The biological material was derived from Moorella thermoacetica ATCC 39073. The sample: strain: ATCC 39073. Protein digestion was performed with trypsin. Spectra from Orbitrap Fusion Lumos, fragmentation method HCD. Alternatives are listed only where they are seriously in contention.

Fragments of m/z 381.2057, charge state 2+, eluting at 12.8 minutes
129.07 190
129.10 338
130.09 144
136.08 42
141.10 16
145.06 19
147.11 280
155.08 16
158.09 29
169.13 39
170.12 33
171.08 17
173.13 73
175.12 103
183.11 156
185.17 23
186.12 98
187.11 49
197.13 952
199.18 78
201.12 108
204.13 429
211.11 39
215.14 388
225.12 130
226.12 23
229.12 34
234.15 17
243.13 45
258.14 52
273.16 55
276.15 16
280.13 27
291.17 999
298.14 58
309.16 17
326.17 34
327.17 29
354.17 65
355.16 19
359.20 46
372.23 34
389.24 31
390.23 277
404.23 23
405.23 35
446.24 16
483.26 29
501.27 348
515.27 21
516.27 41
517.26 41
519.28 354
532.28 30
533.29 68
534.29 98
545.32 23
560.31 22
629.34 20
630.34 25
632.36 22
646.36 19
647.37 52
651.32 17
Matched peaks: y1 +K (147.11) | y2 +G (204.13) | y3 +S (291.17) | y4 +V (390.23) | y5 +E (519.28) | y6 +I (632.36) | b2 +EI (243.13) | y1-H2O (129.10) | y1-NH3 (130.09) | y2-H2O (186.12) | y2-NH3 (187.11) | y3-H2O (273.16) | y5-H2O (501.27) | b2-H2O (225.12) | b3-H2O (354.17) | a2 (215.14) | int SG (145.06) | int EV-CO (201.12) | int EV-H2O (211.11) | int EV (229.12)
Ranked matches:
- EIEVSGK (confidence 99%)
Modified residues: none | Elemental formula: C32H56N8O13 | Matched intensity: 61% | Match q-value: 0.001 | Precursor neutral mass: 760.397 Da